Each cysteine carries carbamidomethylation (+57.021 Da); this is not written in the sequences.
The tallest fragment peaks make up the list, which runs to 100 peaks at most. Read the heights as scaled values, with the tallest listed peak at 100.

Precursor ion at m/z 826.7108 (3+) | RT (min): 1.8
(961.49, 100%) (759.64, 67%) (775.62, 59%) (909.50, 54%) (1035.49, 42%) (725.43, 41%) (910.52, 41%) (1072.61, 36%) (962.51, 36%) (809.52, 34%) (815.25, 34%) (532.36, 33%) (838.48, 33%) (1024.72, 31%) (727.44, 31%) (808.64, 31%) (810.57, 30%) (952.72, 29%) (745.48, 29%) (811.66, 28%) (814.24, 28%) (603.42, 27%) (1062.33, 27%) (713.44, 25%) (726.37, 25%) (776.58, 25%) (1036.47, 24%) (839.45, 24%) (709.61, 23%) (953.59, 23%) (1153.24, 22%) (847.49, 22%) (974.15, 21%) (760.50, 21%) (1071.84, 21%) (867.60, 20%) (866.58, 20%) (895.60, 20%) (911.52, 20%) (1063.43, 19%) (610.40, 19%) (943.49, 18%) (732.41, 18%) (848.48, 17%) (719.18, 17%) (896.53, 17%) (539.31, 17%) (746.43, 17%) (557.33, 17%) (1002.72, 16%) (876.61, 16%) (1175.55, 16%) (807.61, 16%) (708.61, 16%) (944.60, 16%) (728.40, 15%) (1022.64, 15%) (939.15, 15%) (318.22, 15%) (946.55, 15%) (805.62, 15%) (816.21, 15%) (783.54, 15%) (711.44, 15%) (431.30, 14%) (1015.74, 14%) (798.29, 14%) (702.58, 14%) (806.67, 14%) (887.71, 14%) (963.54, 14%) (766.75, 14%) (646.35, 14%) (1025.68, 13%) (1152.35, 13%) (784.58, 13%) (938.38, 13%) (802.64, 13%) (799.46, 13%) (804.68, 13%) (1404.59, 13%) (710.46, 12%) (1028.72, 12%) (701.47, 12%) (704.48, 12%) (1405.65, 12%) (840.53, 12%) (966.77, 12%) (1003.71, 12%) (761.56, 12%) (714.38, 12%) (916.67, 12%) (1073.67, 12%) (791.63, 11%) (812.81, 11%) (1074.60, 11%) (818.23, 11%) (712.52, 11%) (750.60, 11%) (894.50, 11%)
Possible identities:
1) ELAGWMCDVLDNINDEATIE(me)R [90%]
PTMs: methylation on E20 | Mass error: -3.9 ppm | Explained intensity: 25% | Backbone bonds with an ion: 11 of 20 | Stretches of unproven order: E1-W5, M6-V9, D11-N12, E20-R21
Labelled peaks: 318.22 [y2], 431.30 [y3], 532.36 [y4], 539.31 [b5-H2O], 557.33 [b5], 603.42 [y5], 732.41 [y6], 759.64 [b13 2+], 847.49 [y7], 938.38 [b16 2+], 943.49 [y8-H2O], 961.49 [y8], 962.51 [y8 iso1], 974.15 [b17 2+], 1024.72 [b18 2+], 1062.33 [b9], 1063.43 [b9 iso1], 1175.55 [b10], 1404.59 [b12], 1405.65 [b12 iso1]

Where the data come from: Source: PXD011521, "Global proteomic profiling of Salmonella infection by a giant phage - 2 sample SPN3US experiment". Cleavage enzyme: trypsin. The instrument used was LTQ Orbitrap Velos. The fragment scans are low resolution (about ±0.5 m/z).